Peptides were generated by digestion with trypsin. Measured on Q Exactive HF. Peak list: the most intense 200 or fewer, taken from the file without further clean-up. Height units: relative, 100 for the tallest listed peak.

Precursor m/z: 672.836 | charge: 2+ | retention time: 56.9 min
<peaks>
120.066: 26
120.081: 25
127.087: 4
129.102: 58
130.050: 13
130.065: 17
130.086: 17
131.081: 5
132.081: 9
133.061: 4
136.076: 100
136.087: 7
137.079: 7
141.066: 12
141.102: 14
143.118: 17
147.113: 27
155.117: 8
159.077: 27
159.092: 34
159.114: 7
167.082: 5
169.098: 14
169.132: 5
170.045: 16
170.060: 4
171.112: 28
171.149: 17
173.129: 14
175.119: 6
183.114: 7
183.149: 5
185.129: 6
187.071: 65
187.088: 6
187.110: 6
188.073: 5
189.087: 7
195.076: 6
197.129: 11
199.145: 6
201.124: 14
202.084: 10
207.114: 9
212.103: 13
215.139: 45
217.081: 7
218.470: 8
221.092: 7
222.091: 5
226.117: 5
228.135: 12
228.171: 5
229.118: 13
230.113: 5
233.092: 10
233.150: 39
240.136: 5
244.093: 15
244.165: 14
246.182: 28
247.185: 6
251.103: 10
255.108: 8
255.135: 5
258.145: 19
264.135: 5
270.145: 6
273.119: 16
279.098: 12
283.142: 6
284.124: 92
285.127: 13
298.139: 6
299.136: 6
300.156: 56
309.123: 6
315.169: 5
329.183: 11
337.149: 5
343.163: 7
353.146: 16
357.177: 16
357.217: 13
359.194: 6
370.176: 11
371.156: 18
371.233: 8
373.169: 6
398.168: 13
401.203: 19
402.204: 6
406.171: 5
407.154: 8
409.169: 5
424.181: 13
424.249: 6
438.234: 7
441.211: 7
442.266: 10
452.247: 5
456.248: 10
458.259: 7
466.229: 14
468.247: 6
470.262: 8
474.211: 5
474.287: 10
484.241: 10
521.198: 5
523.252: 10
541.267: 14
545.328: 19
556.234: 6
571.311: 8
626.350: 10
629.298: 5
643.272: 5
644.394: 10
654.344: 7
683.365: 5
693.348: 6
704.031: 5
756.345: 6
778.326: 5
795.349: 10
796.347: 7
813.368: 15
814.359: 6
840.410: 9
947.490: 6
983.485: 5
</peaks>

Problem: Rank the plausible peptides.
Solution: ASNPADSLGLGELT
Certainty: 99%

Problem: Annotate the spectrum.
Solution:
| m/z | ion |
|---|---|
| 215.14 | y2-H2O |
| 233.15 | y2 |
| 159.08 | b2 |
| 120.07 | y1 |
| 401.20 | y4-H2O |
| 353.15 | b4-NH3 |
| 273.12 | b3 |
| 813.37 | b9 |
| 424.18 | b5-NH3 |
| 141.07 | b2-H2O |
| 370.18 | b4 |
| 795.35 | b9-H2O |
| 571.31 | y6-H2O |
| 255.11 | b3-H2O |
| 796.35 | b9-H2O M+1 |
| 441.21 | b5 |
| 756.35 | b8 |
| 402.20 | y4-H2O M+1 |
| 556.23 | b6 |
| 983.49 | b11 |
| 643.27 | b7 |
| 131.08 | a2 |

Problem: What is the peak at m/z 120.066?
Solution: Assignment for m/z 120.066: y1, i.e. the last residue (T), charge 1+.